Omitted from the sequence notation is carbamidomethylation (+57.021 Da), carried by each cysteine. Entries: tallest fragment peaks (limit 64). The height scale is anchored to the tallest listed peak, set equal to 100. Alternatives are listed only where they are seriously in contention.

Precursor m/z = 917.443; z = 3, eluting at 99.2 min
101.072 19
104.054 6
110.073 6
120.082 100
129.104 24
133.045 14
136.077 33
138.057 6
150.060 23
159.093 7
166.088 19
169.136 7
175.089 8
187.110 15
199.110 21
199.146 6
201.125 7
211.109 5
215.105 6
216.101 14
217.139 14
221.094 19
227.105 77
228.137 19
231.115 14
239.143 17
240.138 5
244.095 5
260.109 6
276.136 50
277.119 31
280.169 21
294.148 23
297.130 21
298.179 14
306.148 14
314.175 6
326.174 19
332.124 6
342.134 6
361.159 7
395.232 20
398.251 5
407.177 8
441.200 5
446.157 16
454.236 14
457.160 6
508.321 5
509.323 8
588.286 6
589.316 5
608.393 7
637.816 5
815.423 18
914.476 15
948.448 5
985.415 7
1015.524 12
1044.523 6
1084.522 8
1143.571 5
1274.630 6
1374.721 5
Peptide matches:
1. MISRTPEVTCVVVDVSQDDPEVQF: strong, 90%
Molecular formula: C117H188N30O42S2 | Order not fixed by the main ion series: M1-T5, P6-E7, V12-V22
What each peak is: y1 = 166.088, y2 = 294.148, b5 = 589.316, b7 = 815.423, b8 = 914.476, b9 = 1015.524, b10 2+ = 588.286, b11 = 1274.630, b11 2+ = 637.816, y2-H2O = 276.136, y2-NH3 = 277.119, a2 = 217.139, int. VVD = 314.175, int. PEV = 326.174, int. DPE = 342.134, int. DPEV = 441.200, int. SQDD = 446.157, int. DDPE = 457.160, Imm-Q = 101.072, Imm-M = 104.054, Imm-F = 120.082, Imm-C(cam) = 133.045

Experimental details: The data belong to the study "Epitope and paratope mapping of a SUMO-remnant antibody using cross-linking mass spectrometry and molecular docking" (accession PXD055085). Species of origin: Oryctolagus sp. 'Rabbit_OD'. Recorded for this sample: material: purified SUMO-remnant antibody; treatment: cross-linked with NQTGG peptide (DSS). For digestion, chymotrypsin was used.